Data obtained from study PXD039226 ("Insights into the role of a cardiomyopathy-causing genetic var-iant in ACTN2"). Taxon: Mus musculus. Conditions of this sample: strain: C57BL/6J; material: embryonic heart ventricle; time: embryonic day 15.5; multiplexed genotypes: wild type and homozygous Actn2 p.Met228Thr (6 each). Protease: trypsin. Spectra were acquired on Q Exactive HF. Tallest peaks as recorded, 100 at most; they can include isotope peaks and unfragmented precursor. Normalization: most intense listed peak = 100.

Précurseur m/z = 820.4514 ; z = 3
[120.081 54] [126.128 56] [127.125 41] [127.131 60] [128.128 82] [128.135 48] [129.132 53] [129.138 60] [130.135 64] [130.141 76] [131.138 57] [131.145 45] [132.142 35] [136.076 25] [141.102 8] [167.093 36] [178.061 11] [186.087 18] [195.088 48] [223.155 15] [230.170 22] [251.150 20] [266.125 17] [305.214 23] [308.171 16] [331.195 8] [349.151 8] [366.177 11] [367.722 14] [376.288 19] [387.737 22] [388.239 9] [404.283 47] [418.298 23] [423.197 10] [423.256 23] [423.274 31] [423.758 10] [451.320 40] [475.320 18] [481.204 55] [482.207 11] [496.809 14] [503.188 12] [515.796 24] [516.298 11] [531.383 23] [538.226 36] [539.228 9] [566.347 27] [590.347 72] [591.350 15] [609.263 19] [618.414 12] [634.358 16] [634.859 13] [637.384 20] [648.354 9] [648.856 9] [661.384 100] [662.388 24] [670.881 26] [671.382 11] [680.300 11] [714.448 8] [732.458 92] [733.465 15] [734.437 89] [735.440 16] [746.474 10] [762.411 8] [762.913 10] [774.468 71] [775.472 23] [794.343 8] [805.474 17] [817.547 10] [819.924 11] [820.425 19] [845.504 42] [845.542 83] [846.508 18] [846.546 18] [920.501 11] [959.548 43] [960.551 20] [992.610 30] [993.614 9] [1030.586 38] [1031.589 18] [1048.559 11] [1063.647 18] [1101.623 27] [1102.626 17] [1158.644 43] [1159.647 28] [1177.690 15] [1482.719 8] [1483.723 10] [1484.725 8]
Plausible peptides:
1) [+304.2071]-LLSNLFANYAGADAPADK[+304.2071] 99%
Modifications: a TMTpro tag on the N-terminus and a TMTpro tag on K18
Elemental formula: C99[13C]14H177N23[15N]4O33
Monoisotopic mass: 2458.3353 Da
Error: -1.2 ppm
Bond coverage: 15 of 17
Source protein: Myosin-7 (Myh7, Q91Z83)
Species: Mus musculus
Neutral mass: 2458.332 Da
Peaks accounted for: 120.081 [Imm-F], 126.128 [tag reporter], 127.125 [tag reporter], 127.131 [tag reporter], 128.128 [tag reporter], 128.135 [tag reporter], 129.132 [tag reporter], 129.138 [tag reporter], 130.135 [tag reporter], 130.141 [tag reporter], 131.138 [tag reporter], 131.145 [tag reporter], 132.142 [tag reporter], 136.076 [Imm-Y], 305.214 [intact tag], 349.151 [int. ANY], 367.722 [y4++], 418.298 [b1], 451.320 [y1], 531.383 [b2], 566.347 [y2], 618.414 [b3], 637.384 [y3], 714.448 [b4-H2O], 732.458 [b4], 733.465 [b4 isotope], 734.437 [y4], 735.440 [y4 isotope], 805.474 [y5], 817.547 [a5], 845.542 [b5], 846.546 [b5 isotope], 920.501 [y6], 992.610 [b6], 993.614 [b6 isotope], 1048.559 [y8], 1063.647 [b7], 1177.690 [b8]